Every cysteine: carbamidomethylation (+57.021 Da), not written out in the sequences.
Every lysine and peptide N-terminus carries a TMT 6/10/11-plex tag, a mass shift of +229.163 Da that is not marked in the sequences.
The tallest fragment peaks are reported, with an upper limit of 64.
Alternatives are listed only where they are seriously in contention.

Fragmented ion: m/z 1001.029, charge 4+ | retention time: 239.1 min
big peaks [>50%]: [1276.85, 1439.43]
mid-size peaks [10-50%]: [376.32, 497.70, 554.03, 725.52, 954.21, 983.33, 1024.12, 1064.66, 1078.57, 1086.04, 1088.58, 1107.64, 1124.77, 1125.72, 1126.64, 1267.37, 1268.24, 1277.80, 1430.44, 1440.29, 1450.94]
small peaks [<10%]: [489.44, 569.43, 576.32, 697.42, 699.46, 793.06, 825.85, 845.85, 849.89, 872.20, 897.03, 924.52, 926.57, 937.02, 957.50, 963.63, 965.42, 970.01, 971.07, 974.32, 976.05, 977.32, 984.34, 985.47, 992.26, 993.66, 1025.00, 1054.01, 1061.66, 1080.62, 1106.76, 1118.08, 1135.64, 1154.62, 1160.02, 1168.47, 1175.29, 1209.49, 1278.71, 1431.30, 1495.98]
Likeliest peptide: LLLQQVSLPEVPGEYSM(ox)SVTGEGCVYLQTSLK isolated at M+1
Estimated probability: 80%
Other contenders: LLLQQVSLPEVPGEYSM(ox)SVTGEGCVYLQ(deam)TSLK (confidence 5%); something else (confidence 15%)
The 1 Da shift has two readings: isotope or deamidation.
Organism: Bos taurus; Measured neutral mass: 4000.087 Da (M+1 peak)
Matched peaks (first sequence):
y1 376.32
y2 489.44
y3 576.32
y10²⁺ 699.46
b3 569.43
b4 697.42
b6 924.52
b8 1124.77
b11²⁺ 725.52
b16²⁺ 992.26
b20²⁺ 1209.49
y7-NH3 1064.66
b7-H2O 993.66
b8-H2O 1106.76
b8-NH3 1107.64
b16-H2O²⁺ 983.33
b8 M+1 1125.72

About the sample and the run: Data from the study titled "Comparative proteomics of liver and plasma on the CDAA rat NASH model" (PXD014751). The sample derives from Rattus norvegicus. The sample: strain: Han Wistar (RjHan:WI); time: 12 weeks on diet; diet: CDAA and CSAA animals mixed in one TMT plex. The protein sample was treated with trypsin for digestion. Spectra were recorded on Orbitrap Fusion Lumos using CID fragmentation. MS2 resolution: low (0.5 m/z tolerance).